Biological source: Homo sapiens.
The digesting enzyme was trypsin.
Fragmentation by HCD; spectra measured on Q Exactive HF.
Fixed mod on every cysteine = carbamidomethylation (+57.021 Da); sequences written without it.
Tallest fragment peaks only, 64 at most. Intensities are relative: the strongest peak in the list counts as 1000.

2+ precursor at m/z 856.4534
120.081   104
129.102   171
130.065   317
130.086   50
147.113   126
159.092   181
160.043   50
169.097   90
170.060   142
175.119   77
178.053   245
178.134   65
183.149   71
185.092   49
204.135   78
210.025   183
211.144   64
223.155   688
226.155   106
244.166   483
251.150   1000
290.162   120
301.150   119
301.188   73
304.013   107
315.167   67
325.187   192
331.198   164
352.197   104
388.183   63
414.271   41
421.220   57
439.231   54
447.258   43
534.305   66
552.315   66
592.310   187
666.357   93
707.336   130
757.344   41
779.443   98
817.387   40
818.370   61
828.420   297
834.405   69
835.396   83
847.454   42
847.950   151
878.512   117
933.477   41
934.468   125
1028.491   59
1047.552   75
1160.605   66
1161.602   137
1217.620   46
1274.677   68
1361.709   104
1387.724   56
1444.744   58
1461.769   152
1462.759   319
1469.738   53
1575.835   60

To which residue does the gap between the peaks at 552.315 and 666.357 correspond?
The separation is 114.042, consistent with asparagine (N) at residue mass 114.043.

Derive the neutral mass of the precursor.
In daltons, 1710.892, from (m/z − 1.00728) × 2.

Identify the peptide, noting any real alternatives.
HLTSLNLVQNNFSPK
Match confidence: probable, 90%
Not ruled out: nothing close

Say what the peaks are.
m/z 120.081: imm. F
m/z 129.102: y1-H2O
m/z 130.086: y1-NH3
m/z 147.113: y1
m/z 185.092: internal-SP
m/z 223.155: a2
m/z 226.155: y2-H2O
m/z 244.166: y2
m/z 251.150: b2
m/z 315.167: internal-SLN
m/z 331.198: y3
m/z 352.197: b3
m/z 421.220: b4-H2O
m/z 439.231: b4
m/z 534.305: b5-H2O
m/z 552.315: b5
m/z 592.310: y5
m/z 666.357: b6
m/z 779.443: b7
m/z 817.387: y7-NH3
m/z 834.405: y7
m/z 847.454: p-H2O++
m/z 847.950: p-NH3++
m/z 878.512: b8
m/z 933.477: y8
m/z 1160.605: y10
m/z 1217.620: b11-NH3
m/z 1444.744: y13-NH3
m/z 1461.769: y13

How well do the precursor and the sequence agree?
The m/z calculates to 856.4599, so the error is -7.6 ppm.

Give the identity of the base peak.
That's b2 at m/z 251.150, in other words the first 2 residues (HL), charge 1+.

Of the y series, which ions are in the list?
y1, y2, y3, y5, y7, y8, y10 and y13.

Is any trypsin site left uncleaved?
Missed cleavages: none.